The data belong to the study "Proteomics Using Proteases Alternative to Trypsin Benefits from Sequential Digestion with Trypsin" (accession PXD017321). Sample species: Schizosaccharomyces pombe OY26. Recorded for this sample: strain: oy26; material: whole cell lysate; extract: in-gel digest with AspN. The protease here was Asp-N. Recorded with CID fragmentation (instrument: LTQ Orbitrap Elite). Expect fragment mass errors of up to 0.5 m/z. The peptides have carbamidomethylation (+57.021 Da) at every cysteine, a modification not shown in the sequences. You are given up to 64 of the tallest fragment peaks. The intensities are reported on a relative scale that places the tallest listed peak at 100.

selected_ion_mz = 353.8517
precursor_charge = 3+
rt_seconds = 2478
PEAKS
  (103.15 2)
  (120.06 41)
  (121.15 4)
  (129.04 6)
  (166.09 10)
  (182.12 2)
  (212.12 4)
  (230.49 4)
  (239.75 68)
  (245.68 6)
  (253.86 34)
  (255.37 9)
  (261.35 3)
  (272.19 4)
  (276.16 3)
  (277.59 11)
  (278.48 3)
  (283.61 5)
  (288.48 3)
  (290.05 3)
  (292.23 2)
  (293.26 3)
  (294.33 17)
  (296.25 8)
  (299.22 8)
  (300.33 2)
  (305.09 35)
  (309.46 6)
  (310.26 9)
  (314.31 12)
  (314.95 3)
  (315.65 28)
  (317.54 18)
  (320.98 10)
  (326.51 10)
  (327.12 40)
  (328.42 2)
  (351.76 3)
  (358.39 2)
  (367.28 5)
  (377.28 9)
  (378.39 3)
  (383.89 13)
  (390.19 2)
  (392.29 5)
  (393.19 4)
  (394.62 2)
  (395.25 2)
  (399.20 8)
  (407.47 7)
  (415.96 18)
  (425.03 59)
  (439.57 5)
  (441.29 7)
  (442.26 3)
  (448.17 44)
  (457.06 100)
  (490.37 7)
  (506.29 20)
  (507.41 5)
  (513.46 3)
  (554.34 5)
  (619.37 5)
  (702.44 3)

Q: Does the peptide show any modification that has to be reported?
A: Yes, the peptide bears oxidation on M6.

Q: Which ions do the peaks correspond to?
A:
ion	m/z
immonium F	120.06
y1	166.09
b4^2	253.86
b2	272.19
y4^2	277.59
y2	294.33
b7^3	299.22
b5^2	310.26
y7^3	315.65
b6^2	383.89
y3	441.29
b7^2	448.17
b4	506.29
b4+i	507.41
y4	554.34
b5	619.37

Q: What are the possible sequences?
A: DRPHLM[Oxidation]KF
Posterior probability: 0.99

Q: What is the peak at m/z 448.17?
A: Peak m/z 448.17 -> b7^2: the first 7 residues (DRPHLMK), charge 2+.

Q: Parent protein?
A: Large ribosomal subunit protein eL6 (rpl6, P79071), residues 188 to 195.

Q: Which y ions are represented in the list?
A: y1, y2, y3, y4 and y7.

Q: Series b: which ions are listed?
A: b2, b4, b5, b6 and b7.